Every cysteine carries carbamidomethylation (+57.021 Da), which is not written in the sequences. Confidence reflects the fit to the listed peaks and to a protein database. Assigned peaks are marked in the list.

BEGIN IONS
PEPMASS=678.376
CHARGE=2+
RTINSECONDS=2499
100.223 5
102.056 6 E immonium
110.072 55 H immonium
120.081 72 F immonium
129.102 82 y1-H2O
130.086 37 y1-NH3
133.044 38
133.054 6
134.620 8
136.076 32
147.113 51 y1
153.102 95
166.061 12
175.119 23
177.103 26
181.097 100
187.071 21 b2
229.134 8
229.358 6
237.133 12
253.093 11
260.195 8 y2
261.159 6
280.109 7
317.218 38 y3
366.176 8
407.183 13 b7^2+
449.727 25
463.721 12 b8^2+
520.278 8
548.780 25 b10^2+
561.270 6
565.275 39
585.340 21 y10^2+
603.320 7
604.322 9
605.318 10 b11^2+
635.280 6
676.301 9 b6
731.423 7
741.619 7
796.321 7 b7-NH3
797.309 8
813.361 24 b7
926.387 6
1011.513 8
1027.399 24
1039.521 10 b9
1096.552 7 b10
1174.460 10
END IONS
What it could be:
1. GEAFDRHLLGLK 95%
Mods: none | Formula: C61H98N18O17 | Monoisotopic mass: 1354.7357 Da | Explained intensity: 47% | Cleavages seen: 7 of 11 | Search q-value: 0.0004 | From protein: Carnitine O-acetyltransferase (CRAT, P43155) | Protein positions: 513-524 | Organism: Homo sapiens | Precursor neutral mass: 1354.737 Da | Order not shown by the fragments: G1-E2, A3-R6

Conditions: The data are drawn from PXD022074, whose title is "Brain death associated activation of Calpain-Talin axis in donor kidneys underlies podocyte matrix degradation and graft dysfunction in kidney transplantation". Source species: Homo sapiens. Sample conditions: run type: fraction series; material: kidney cortex biopsy, pooled; fraction: gel slice 11. For digestion, trypsin was used. These spectra were measured on Q Exactive HF.